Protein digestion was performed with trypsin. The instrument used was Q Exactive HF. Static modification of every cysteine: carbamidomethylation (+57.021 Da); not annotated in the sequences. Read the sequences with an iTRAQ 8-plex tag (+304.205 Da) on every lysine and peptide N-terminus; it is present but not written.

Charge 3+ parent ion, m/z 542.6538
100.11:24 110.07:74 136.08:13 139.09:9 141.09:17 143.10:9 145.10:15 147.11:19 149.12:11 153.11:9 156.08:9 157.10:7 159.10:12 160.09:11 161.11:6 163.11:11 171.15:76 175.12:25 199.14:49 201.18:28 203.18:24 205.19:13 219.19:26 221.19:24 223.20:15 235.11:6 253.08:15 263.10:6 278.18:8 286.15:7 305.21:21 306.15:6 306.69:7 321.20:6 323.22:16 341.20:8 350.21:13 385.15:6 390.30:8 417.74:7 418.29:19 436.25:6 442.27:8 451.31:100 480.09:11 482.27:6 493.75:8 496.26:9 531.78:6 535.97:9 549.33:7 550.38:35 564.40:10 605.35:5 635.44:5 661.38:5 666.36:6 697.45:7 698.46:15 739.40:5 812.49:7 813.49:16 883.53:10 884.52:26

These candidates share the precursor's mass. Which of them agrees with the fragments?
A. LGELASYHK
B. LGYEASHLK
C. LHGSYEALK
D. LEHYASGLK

C, peptide LHGSYEALK. Matched b and y ion counts: 2 for A, 4 for B, 9 for C and 4 for D.

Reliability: high, 99%
Annotated peaks: {"110.07": "imm H", "136.08": "imm Y", "278.18": "b2++", "306.69": "b3++", "341.20": "b4-H2O++", "350.21": "b4++", "390.30": "a1", "418.29": "b1", "451.31": "y1", "496.26": "b6++", "531.78": "b7++", "564.40": "y2", "635.44": "y3"}